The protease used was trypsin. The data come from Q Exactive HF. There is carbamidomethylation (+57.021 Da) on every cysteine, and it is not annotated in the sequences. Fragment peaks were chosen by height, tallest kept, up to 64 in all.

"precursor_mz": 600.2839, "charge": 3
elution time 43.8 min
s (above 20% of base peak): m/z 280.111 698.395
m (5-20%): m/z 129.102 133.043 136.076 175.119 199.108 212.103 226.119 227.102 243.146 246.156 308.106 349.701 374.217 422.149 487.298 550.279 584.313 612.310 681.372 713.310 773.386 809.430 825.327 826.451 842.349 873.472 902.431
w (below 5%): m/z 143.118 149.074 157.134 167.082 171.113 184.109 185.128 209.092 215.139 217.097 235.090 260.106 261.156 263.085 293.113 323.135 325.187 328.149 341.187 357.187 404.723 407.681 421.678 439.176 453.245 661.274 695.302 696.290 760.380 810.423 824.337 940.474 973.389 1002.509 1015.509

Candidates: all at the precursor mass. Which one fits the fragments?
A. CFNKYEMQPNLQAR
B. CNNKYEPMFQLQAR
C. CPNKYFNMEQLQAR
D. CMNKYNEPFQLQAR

A, peptide CFNKYEMQPNLQAR. Tally of matched b and y ions: 13 for A, 5 for B, 5 for C and 5 for D.

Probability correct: 99%
Ion assignments: 133.04 a1, 136.08 immonium Y, 175.12 y1, 184.11 internal-PN-CO, 212.10 internal-PN, 226.12 internal-QP, 243.15 internal-NK, 246.16 y2, 260.11 internal-MQ, 280.11 a2, 293.11 internal-YE, 308.11 b2, 325.19 internal-PNL, 341.19 y6-NH3++, 349.70 y6++, 357.19 y3-NH3, 374.22 y3, 421.68 b6++, 422.15 b3, 453.25 internal-QPNL, 487.30 y4, 584.31 y5-NH3, 681.37 y6-NH3, 695.30 b5-H2O, 698.40 y6, 713.31 b5, 809.43 y7-NH3, 824.34 b6-H2O, 825.33 b6-NH3, 826.45 y7, 842.35 b6, 940.47 y8-NH3, 973.39 b7
Apparently also in the isolation window: TPEIQELENK, 2+, precursor 600.81. Ions: 199.11 b2, 261.16 y2, 328.15 b3, 760.38 y6, 873.47 y7, 1002.51 y8